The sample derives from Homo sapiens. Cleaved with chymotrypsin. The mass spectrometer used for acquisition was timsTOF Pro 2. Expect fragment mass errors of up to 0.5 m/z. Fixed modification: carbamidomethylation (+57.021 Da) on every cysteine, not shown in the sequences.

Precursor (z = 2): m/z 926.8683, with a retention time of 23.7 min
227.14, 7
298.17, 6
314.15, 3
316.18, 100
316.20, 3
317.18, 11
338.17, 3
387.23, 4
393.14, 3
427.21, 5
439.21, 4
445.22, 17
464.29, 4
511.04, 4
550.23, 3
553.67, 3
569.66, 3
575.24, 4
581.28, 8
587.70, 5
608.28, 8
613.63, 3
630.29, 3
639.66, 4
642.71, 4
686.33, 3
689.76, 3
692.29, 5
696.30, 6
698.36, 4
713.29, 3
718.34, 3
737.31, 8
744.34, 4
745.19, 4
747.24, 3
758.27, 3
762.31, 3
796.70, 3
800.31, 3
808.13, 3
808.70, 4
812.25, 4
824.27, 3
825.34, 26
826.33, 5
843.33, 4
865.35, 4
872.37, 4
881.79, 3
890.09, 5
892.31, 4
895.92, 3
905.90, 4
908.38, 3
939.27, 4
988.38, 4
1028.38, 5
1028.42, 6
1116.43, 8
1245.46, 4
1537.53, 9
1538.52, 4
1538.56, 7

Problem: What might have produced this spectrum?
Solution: EDPPQEEYQEYEPEA (near certain)

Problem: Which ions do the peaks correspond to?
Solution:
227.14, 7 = b2-H2O
298.17, 6 = y3-H2O
314.15, 3 = a3
316.18, 100 = y3
316.20, 3 = n/a
317.18, 11 = n/a
338.17, 3 = n/a
387.23, 4 = n/a
393.14, 3 = n/a
427.21, 5 = y4-H2O
439.21, 4 = b4
445.22, 17 = y4
464.29, 4 = n/a
511.04, 4 = n/a
550.23, 3 = b5-NH3
553.67, 3 = n/a
569.66, 3 = n/a
575.24, 4 = n/a
581.28, 8 = n/a
587.70, 5 = n/a
608.28, 8 = y5
613.63, 3 = n/a
630.29, 3 = n/a
639.66, 4 = n/a
642.71, 4 = n/a
686.33, 3 = n/a
689.76, 3 = n/a
692.29, 5 = n/a
696.30, 6 = b6
698.36, 4 = n/a
713.29, 3 = n/a
718.34, 3 = n/a
737.31, 8 = y6
744.34, 4 = n/a
745.19, 4 = n/a
747.24, 3 = n/a
758.27, 3 = n/a
762.31, 3 = n/a
796.70, 3 = n/a
800.31, 3 = n/a
808.13, 3 = n/a
808.70, 4 = n/a
812.25, 4 = n/a
824.27, 3 = n/a
825.34, 26 = b7
826.33, 5 = b7 isotope
843.33, 4 = n/a
865.35, 4 = y7
872.37, 4 = n/a
881.79, 3 = n/a
890.09, 5 = n/a
892.31, 4 = n/a
895.92, 3 = n/a
905.90, 4 = n/a
908.38, 3 = n/a
939.27, 4 = n/a
988.38, 4 = b8
1028.38, 5 = n/a
1028.42, 6 = y8
1116.43, 8 = b9
1245.46, 4 = b10
1537.53, 9 = b12
1538.52, 4 = b12 isotope
1538.56, 7 = n/a